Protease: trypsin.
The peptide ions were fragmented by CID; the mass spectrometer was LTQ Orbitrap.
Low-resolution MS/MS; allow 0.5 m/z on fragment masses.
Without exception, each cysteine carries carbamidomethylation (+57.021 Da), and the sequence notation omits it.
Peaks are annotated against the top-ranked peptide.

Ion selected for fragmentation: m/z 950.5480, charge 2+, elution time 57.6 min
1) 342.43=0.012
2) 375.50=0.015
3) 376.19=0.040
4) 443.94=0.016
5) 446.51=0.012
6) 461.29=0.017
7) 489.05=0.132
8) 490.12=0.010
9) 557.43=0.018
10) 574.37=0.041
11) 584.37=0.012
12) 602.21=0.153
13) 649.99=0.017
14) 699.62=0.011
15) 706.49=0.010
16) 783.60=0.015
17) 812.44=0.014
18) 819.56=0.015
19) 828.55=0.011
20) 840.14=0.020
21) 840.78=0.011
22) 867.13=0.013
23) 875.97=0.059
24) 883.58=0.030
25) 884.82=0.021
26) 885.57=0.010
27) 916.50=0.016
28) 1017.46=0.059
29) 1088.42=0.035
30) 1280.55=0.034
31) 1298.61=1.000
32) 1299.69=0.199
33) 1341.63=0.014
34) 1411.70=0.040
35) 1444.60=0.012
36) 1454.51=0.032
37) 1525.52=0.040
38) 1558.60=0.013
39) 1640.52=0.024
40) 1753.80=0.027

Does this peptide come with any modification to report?
No reportable modification.

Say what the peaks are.
| m/z | ion |
|---|---|
| 1017.46 | y9+ |
| 1088.42 | y10+ |
| 1298.61 | y12+ |
| 1411.70 | y13+ |
| 489.05 | b4+ |
| 602.21 | b5+ |
| 883.58 | b8+ |
| 1341.63 | b12+ |
| 1454.51 | b13+ |
| 1525.52 | b14+ |
| 1640.52 | b15+ |
| 1753.80 | b16+ |
| 1280.55 | y12-H2O+ |
| 574.37 | a5+ |
| 490.12 | b4+ isotope |
| 1299.69 | y12+ isotope |

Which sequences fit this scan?
1. LIDFIPLATDELLADIK: fairly confident, 90%

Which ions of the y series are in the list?
y9, y10, y12 and y13.

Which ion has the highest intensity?
Ion: y12+. m/z: 1298.61. Corresponds to the last 12 residues (PLATDELLADIK), charge 1+.